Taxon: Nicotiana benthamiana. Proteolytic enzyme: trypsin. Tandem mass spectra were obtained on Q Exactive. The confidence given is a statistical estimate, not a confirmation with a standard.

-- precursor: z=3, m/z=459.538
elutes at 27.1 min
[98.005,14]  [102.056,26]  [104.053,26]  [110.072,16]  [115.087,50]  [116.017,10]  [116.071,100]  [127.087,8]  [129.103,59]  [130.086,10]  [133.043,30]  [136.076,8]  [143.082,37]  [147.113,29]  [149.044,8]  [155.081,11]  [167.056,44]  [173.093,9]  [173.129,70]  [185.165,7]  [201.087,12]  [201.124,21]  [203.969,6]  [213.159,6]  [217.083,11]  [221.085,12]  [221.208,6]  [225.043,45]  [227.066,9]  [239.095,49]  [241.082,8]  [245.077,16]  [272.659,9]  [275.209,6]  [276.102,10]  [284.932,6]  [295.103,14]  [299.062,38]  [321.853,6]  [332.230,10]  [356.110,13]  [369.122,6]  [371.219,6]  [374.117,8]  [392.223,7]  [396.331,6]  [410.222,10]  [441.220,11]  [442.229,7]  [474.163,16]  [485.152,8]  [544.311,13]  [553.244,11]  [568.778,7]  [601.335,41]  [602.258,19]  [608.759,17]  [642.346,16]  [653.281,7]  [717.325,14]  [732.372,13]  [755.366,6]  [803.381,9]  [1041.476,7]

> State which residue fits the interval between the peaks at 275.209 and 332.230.
gap=57.021; residue=glycine (G); residue mass=57.021

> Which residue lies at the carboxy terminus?
K, that is, lysine.

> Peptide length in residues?
13 residues.

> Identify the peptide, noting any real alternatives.
AAEDEEMGPDGKK
Confidence in the match: 0.99

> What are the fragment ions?
102.06,imm. E
104.05,imm. M
115.09,a2
129.10,y1-H2O
130.09,y1-NH3
143.08,b2
147.11,y1
272.66,y5^2
275.21,y2
332.23,y3
544.31,y5
553.24,y10^2
601.34,y6
608.76,y11-H2O^2
653.28,y12^2
732.37,y7

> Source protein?
Pre-mRNA-processing factor 19 (LOC104225737, A0A1U7WF77, Nicotiana sylvestris), residues 155 to 167; number of other genes with the same peptide: 2.

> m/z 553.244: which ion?
Ion y10^2 is the peak at m/z 553.244: the last 10 residues (DEEMGPDGKK), charge 2+.

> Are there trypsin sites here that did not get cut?
1 found, after K12.

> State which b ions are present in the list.
b2.